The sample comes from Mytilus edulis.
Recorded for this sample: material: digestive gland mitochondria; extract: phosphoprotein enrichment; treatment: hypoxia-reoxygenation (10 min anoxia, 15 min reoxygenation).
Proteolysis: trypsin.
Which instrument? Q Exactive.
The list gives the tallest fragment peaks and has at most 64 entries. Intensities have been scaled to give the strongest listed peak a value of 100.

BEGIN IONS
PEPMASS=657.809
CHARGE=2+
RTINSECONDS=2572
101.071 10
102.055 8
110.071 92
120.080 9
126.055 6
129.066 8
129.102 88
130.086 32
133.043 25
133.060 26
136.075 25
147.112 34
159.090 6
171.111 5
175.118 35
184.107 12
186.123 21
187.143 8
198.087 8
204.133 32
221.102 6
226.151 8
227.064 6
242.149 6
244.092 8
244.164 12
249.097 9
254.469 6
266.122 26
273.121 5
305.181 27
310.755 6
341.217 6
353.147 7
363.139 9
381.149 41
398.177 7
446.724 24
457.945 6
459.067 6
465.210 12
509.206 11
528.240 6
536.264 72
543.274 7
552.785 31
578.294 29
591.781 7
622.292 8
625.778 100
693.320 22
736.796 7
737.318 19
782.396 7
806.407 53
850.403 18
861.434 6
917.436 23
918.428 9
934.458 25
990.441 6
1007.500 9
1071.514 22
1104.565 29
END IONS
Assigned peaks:
101.071: imm Q
110.071: imm H
129.102: y1-H2O
130.086: y1-NH3
133.043: imm C(cam)
147.112: y1
186.123: y2-H2O
204.133: y2
227.064: b2-NH3
242.149: internal QL
244.092: b2
266.122: internal QH
305.181: y3
363.139: b3-H2O
381.149: b3
465.210: y4
509.206: b4
536.264: y9++
578.294: y5
591.781: y10-NH3++
622.292: b5
693.320: y6
737.318: b6
806.407: y7
850.403: b7
917.436: y8-NH3
934.458: y8
1071.514: y9
Peptide: DQHQLDLC[Carbamidomethyl]TGK
Certainty: firm, 99%
Mods: carbamidomethylation on C8; Chemical formula: C53H87N17O20S; Monoisotopic mass: 1313.6034 Da; Explained intensity: 62%; Bond coverage: 9 of 10; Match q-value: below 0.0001; From protein: CD151 (MEDL_5690, A0A8S3Q701); Protein positions: 236-246; Protein's organism: Mytilus edulis; Neutral mass: 1313.603 Da; Residues whose order the peaks leave open: D1-Q2